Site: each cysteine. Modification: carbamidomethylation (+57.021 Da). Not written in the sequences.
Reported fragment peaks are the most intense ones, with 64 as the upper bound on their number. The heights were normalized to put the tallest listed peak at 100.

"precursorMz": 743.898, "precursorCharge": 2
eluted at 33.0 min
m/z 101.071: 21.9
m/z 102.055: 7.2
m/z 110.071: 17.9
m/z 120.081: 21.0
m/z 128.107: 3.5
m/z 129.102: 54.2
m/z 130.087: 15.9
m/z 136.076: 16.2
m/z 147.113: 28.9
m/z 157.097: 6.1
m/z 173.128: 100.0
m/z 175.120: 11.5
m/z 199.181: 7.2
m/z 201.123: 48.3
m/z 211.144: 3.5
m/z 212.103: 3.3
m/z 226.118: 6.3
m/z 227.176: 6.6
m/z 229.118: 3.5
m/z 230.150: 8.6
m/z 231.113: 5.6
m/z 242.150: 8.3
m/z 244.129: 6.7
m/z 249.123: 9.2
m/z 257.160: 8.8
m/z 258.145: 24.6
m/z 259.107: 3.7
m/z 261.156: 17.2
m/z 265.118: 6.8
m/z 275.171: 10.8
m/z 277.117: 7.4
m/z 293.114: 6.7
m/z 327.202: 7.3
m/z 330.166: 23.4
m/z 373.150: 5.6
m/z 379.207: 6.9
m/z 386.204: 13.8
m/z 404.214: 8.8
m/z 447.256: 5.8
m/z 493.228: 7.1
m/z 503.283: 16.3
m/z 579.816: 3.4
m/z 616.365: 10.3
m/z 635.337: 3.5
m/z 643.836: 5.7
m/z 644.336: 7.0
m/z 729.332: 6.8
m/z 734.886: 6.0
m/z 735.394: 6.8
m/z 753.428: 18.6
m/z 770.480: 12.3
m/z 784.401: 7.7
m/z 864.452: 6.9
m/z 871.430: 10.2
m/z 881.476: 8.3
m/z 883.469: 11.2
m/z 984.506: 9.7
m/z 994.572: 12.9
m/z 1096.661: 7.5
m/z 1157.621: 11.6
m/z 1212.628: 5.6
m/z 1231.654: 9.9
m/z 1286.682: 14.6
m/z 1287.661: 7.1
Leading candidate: TVEYLQHIVEQK
Confidence: almost certain
Chemical formula: C67H107N17O21
Calculated monoisotopic mass: 1485.7827 Da
Intensity explained: 73%
Measured neutral mass: 1485.781 Da
Order not fixed by the main ion series: T1-V2
Peaks accounted for:
imm Q: 101.071
imm E: 102.055
imm H: 110.071
y1-H2O: 129.102
y1-NH3: 130.087
imm Y: 136.076
y1: 147.113
a2: 173.128
b2: 201.123
internal-VE: 229.118
internal-LQ: 242.150
y2-H2O: 257.160
y2-NH3: 258.145
internal-EY-CO: 265.118
y2: 275.171
internal-EY: 293.114
b3: 330.166
internal-LQH: 379.207
y3-H2O: 386.204
y3: 404.214
b4: 493.228
y4: 503.283
y5: 616.365
y10++: 643.836
y10++ iso1: 644.336
p-H2O++: 734.886
p-NH3++: 735.394
y6: 753.428
y7-NH3: 864.452
b7: 871.430
y7: 881.476
b8: 984.506
y8: 994.572
y9: 1157.621
b10: 1212.628
y10: 1286.682

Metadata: The sample under study is from Homo sapiens. Recorded for this sample: run type: fraction series; strain: MHCC97H; material: cells; health: hepatocellular carcinoma; method: Q Exactive, data-dependent LC-MS/MS. Peptides were fragmented with HCD.